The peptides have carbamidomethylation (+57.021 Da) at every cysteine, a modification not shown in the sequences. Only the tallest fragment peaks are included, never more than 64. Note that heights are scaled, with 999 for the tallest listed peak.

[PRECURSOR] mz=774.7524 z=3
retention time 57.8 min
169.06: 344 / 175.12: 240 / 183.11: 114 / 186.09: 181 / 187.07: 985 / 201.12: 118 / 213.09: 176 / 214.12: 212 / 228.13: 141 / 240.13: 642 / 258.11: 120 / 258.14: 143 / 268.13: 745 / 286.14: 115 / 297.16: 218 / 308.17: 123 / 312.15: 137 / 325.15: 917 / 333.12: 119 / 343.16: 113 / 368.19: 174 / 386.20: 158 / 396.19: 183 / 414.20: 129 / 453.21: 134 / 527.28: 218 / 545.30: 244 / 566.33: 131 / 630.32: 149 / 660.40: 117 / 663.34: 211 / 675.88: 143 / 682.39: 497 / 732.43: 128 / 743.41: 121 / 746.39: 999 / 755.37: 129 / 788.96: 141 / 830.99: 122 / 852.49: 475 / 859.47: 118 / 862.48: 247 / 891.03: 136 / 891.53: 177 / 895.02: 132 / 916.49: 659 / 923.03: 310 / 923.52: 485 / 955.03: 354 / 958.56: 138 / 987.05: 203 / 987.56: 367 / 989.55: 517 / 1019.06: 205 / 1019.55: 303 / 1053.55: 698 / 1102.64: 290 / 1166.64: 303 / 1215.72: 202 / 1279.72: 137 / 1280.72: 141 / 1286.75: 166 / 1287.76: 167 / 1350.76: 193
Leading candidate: EGVGAGGAM[Oxidation]LLALLHGIPVEM[Oxidation]VR, 0.99
Formula: C101H172N28O30S2
Calculated monoisotopic mass: 2321.2236 Da
Mass error: +5.1 ppm
Explained intensity: 80%
Cleavages seen: 15 of 22
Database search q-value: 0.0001
Organism: Methanothermobacter thermautotrophicus
Observed mass: 2321.235 Da
Residues the ladder does not order: E1-G2, G6-A8, P18-V22
What each peak is:
169.06: b2-H2O
175.12: y1
186.09: int GAG
187.07: b2
214.12: int GVG
228.13: int VGA
258.14: a3
268.13: b3-H2O
286.14: b3
308.17: int LHG
325.15: b4-H2O
333.12: int GGAM[Oxidation]
343.16: b4
386.20: a5
396.19: b5-H2O
414.20: b5
453.21: b6-H2O
527.28: y9 2+
675.88: y12 2+
682.39: y6-CH4SO
732.43: y13 2+
746.39: y6
788.96: y14 2+
852.49: y8-CH4SO
859.47: y7
862.48: y15 2+
916.49: y8
923.03: y18-CH4SO 2+
923.52: y18-CH4SO 2+ iso1
955.03: y18 2+
987.05: y20-CH4SO 2+
987.56: y20-CH4SO 2+ iso1
989.55: y9-CH4SO
1019.06: y20 2+
1019.55: y20 2+ iso1
1053.55: y9
1102.64: y10-CH4SO
1166.64: y10
1215.72: y11-CH4SO
1279.72: y11
1280.72: y11 iso1
1286.75: y12-CH4SO
1287.76: y12-CH4SO iso1
1350.76: y12

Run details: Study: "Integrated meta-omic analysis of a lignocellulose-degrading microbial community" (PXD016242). The sample: organism: SEM1b microbial consortium (Ruminiclostridium thermocellum, Coprothermobacter proteolyticus, Methanothermobacter thermautotrophicus and others); material: cells from culture; medium: spruce cellulose medium; time: 23 h. Protease: trypsin. Spectra from Q Exactive, fragmentation method HCD.